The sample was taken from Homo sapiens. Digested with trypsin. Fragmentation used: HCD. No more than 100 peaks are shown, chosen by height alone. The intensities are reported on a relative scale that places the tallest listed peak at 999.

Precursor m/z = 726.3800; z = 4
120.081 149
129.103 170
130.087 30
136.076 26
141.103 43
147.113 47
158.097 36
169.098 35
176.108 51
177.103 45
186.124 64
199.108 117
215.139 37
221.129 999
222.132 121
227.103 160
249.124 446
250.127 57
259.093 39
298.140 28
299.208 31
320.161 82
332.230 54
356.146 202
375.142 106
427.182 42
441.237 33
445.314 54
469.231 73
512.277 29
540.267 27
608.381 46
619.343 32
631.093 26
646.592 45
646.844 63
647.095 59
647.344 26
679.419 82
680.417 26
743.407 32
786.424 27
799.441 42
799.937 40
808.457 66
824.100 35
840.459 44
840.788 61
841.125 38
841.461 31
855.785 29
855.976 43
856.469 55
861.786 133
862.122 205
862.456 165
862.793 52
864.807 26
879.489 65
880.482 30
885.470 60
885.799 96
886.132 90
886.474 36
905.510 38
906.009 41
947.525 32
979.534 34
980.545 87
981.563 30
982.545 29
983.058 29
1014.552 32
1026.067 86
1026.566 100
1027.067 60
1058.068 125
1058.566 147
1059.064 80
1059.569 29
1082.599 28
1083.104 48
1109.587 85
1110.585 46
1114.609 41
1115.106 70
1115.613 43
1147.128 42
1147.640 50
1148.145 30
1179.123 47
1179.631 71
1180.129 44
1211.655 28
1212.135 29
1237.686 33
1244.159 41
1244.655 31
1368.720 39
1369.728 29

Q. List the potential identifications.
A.
1) TFAPEEISAM[Oxidation]VLTKMKETAEAYLGKK | almost certain

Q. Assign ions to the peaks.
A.
| m/z | ion |
|---|---|
| 147.113 | y1 +K |
| 332.230 | y3 +GK |
| 445.314 | y4 +L |
| 608.381 | y5 +Y |
| 679.419 | y6 +A |
| 808.457 | y7 +E |
| 879.489 | y8 +A |
| 980.545 | y9 +T |
| 1109.587 | y10 +E |
| 1237.686 | y11 +K |
| 619.343 | y11^2 |
| 1368.720 | y12 +M |
| 799.441 | y14^2 +TK |
| 855.976 | y15^2 +L |
| 905.510 | y16^2 +V |
| 1014.552 | y18^2 +AM[Oxidation] |
| 1058.068 | y19^2 +S |
| 1114.609 | y20^2 +I |
| 743.407 | y20^3 |
| 1179.123 | y21^2 +E |
| 786.424 | y21^3 |
| 861.786 | y23^3 +PE |
| 646.592 | y23^4 |
| 885.470 | y24^3 +A |
| 249.124 | b2 +TF |
| 320.161 | b3 +A |
| 129.103 | y1-H2O |
| 130.087 | y1-NH3 |
| 982.545 | y18-CH4SO^2 |
| 1026.067 | y19-CH4SO^2 |
| 1147.128 | y21-CH4SO^2 |
| 221.129 | a2 |
| 141.103 | internal AP-CO |
| 169.098 | internal AP |
| 186.124 | internal GK |
| 199.108 | internal PE-CO |
| 215.139 | internal LT |
| 227.103 | internal PE |
| 259.093 | internal EE |
| 298.140 | internal APE |
| 299.208 | internal LGK |
| 356.146 | internal PEE |
| 427.182 | internal APEE |
| 469.231 | internal PEEI |
| 120.081 | Imm-F |
| 136.076 | Imm-Y |
| 222.132 | a2 M+1 |
| 250.127 | b2 M+1 |
| 646.844 | y23^4 M+1 |
| 647.095 | y23^4 M+2 |
| 647.344 | y23^4 M+3 |
| 680.417 | y6 M+1 |
| 799.937 | y14^2 M+1 |
| 862.122 | y23^3 M+1 |
| 862.456 | y23^3 M+2 |
| 862.793 | y23^3 M+3 |
| 885.799 | y24^3 M+1 |
| 886.132 | y24^3 M+2 |
| 886.474 | y24^3 M+3 |
| 906.009 | y16^2 M+1 |
| 1026.566 | y19-CH4SO^2 M+1 |
| 1027.067 | y19-CH4SO^2 M+2 |
| 1058.566 | y19^2 M+1 |
| 1059.064 | y19^2 M+2 |
| 1059.569 | y19^2 M+3 |
| 1110.585 | y10 M+1 |
| 1115.106 | y20^2 M+1 |
| 1115.613 | y20^2 M+2 |
| 1147.640 | y21-CH4SO^2 M+1 |
| 1148.145 | y21-CH4SO^2 M+2 |
| 1179.631 | y21^2 M+1 |
| 1180.129 | y21^2 M+2 |
| 1369.728 | y12 M+1 |